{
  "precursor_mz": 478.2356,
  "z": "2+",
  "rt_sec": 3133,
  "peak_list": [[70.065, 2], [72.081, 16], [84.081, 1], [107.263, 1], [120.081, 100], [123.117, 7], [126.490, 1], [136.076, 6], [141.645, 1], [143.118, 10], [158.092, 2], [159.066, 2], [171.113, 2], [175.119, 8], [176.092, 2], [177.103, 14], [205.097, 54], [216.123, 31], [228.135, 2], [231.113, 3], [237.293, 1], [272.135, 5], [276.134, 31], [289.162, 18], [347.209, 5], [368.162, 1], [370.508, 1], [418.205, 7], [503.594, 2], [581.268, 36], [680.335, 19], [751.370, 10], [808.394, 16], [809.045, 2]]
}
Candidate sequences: {"FGAVYENR": "99%"}
PTMs: none | Monoisotopic mass: 954.4559 Da | Mass error: +0.7 ppm | Share of listed intensity explained: 84% | Neutral mass: 954.457 Da | Order not fixed by the main ion series: none
Interpreted peaks: y1 = 175.119, y2 = 289.162, y3 = 418.205, y4 = 581.268, y5 = 680.335, y6 = 751.370, y7 = 808.394, b2 = 205.097, b3 = 276.134, y1-NH3 = 158.092, y2-NH3 = 272.135, a2 = 177.103, AV-CO internal = 143.118, AV internal = 171.113, GAV internal = 228.135, Imm-V = 72.081, Imm-F = 120.081, Imm-Y = 136.076

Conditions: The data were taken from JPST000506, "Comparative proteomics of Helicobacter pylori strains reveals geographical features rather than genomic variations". Conditions of this sample: organism: Helicobacter pylori. Enzyme used for proteolysis: trypsin.